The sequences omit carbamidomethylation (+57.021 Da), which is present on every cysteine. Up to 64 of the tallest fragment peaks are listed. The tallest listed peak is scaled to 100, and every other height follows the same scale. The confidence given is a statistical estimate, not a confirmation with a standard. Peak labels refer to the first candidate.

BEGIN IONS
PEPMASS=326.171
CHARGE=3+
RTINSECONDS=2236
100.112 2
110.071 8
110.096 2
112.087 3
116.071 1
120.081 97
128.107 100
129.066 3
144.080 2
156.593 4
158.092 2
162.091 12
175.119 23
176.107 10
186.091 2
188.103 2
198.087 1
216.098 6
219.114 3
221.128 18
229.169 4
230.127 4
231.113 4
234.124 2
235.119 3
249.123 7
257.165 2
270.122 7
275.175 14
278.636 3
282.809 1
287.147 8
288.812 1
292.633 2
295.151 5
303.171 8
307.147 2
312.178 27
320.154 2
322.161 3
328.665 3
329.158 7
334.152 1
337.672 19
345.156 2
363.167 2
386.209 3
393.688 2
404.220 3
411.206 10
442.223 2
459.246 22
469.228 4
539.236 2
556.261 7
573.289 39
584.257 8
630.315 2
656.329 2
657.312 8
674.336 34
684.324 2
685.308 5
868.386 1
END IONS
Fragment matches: imm(H) at 110.071 | imm(R-NH3) at 112.087 | imm(F) at 120.081 | a1 at 128.107 | y2 2+ at 156.593 | y1-NH3 at 158.092 | y1 at 175.119 | int TN-CO at 188.103 | int TN-H2O at 198.087 | int TN at 216.098 | int FT-CO at 221.128 | y3 2+ at 230.127 | int FT-H2O at 231.113 | int FT at 249.123 | a2 at 275.175 | y4-NH3 2+ at 278.636 | y4 2+ at 287.147 | y2-NH3 at 295.151 | b2 at 303.171 | y2 at 312.178 | y5-H2O 2+ at 328.665 | y5-NH3 2+ at 329.158 | y5 2+ at 337.672 | int FTN-H2O at 345.156 | int FTN at 363.167 | b3-H2O at 386.209 | b3 at 404.220 | y6 2+ at 411.206 | y3-NH3 at 442.223 | y3 at 459.246 | y4-NH3 at 556.261 | y4 at 573.289 | y5-H2O at 656.329 | y5-NH3 at 657.312 | y5 at 674.336
Candidate: (+42.01)-LFTNFHR
How sure: tentative, 50%
Alternative assignments: (+42.01)-IFTNFHR - tentative, 50%
Neutral mass: 975.491 Da

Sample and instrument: The sample was prepared from Homo sapiens. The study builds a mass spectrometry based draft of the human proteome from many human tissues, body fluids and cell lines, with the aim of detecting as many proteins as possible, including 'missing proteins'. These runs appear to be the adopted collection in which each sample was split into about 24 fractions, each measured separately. Peptides were generated by digestion with trypsin. The peptide ions were fragmented by HCD.